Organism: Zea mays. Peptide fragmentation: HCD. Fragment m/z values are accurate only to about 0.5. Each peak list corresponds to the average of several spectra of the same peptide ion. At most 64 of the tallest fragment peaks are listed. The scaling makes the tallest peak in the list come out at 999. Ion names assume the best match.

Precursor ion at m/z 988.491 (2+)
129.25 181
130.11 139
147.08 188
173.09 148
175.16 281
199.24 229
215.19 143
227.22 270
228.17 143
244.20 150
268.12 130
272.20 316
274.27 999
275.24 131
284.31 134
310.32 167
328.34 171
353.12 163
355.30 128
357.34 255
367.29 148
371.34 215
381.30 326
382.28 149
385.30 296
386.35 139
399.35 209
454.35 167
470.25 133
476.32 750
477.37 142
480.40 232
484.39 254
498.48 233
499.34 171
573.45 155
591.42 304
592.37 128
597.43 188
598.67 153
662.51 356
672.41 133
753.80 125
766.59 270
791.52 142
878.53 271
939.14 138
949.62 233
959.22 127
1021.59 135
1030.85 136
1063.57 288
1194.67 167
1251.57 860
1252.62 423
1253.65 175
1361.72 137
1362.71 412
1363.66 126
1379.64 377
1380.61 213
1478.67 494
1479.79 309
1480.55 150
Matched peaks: 175.16 (y(1)), 199.24 (a(2)), 227.22 (b(2)), 274.27 (y(2)), 310.32 (b(3)-H2O), 328.34 (b(3)), 371.34 (a(4)), 381.30 (b(4)-H2O), 399.35 (b(4)), 476.32 (y(4)), 477.37 (y(4) isotope), 480.40 (b(5)-H2O), 498.48 (b(5)), 591.42 (y(5)), 592.37 (y(5) isotope), 597.43 (b(6)), 662.51 (y(6)), 791.52 (y(7)), 878.53 (y(8)), 949.62 (y(9)), 1063.57 (y(10)), 1194.67 (y(11)), 1251.57 (y(12)), 1252.62 (y(12) isotope), 1379.64 (y(13)), 1380.61 (y(13) isotope), 1478.67 (y(14)), 1479.79 (y(14) isotope)
Leading candidate: ILTAVVQGMNASEAN[Deamidated]SDVR
Match confidence: 99%
Also possible: none found
PTMs: deamidation on N15
Cleavages seen: 16 of 18
Order not fixed by the main ion series: S16-D17